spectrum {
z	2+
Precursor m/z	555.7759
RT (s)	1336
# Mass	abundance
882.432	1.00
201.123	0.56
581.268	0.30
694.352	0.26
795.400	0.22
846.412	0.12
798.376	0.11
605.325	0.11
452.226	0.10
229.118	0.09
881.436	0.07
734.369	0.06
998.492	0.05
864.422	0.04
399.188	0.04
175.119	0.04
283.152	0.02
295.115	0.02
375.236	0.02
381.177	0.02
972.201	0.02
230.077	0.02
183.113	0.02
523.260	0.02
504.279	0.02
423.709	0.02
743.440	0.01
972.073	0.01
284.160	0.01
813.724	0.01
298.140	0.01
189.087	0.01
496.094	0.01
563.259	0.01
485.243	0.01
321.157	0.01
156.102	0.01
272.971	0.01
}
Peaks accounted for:
* 175.119 = y1
* 189.087 = int(ST)
* 201.123 = a2
* 229.118 = b2
* 298.140 = b3-H2O
* 321.157 = y2-NH3
* 399.188 = b4-H2O
* 452.226 = y3
* 563.259 = y4-H2O
* 581.268 = y4
* 694.352 = y5
* 795.400 = y6
* 864.422 = y7-H2O
* 882.432 = y7
Putative peptide: DISTIENYR
Estimated confidence: 99%
PTMs: none
Formula: C47H75N13O18
Calculated monoisotopic mass: 1109.5353 Da
Precursor error: +1.7 ppm
Intensity explained: 77%
Cleavages seen: 6 of 8
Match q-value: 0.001
From protein: Vacuolar ATP synthase subunit H (SS50377_14227, V6LXY0)
Protein positions: 280-288
Taxon: Spironucleus salmonicida
Stretches of unproven order: D1-I2, N7-Y8

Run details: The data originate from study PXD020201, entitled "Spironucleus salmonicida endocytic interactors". Derived from Spironucleus salmonicida. Recorded for this sample: extract: native anti-HA co-immunoprecipitation eluate. The sample was digested using trypsin. Mass spectrometer: Orbitrap Fusion Lumos.